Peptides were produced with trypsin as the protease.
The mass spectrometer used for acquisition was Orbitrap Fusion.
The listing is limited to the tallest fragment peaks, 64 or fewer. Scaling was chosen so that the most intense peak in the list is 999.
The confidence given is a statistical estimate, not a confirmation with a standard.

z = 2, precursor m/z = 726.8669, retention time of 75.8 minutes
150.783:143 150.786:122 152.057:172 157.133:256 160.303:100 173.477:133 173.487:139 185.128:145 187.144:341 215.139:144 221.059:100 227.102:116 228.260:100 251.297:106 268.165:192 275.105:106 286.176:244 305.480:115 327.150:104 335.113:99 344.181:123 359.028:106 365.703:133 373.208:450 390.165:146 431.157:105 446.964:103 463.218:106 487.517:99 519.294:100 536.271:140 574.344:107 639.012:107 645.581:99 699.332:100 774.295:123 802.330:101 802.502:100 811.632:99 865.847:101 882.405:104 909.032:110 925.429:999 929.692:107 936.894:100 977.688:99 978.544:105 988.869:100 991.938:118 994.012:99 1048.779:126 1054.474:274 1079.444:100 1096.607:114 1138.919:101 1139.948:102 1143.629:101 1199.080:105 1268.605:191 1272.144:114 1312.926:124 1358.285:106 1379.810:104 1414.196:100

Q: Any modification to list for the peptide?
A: No.

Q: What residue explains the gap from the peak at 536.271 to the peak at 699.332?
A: The gap amounts to 163.061; the matching residue is tyrosine (Y) at residue mass 163.063.

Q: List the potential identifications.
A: AITLEPEYYPEK (confidence 0.99)

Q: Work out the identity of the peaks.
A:
a2: 157.133
b2: 185.128
b3-18: 268.165
b3: 286.176
TLE internal: 344.181
y3: 373.208
PEY internal: 390.165
y7^2+: 463.218
y4: 536.271
y5: 699.332
y7: 925.429
y8: 1054.474
y10: 1268.605

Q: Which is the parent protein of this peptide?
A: Uncharacterized protein (CHLRE_07g319300v5, A0A2K3DIY0), residues 801 to 812; it is shared, with other genes numbering 1.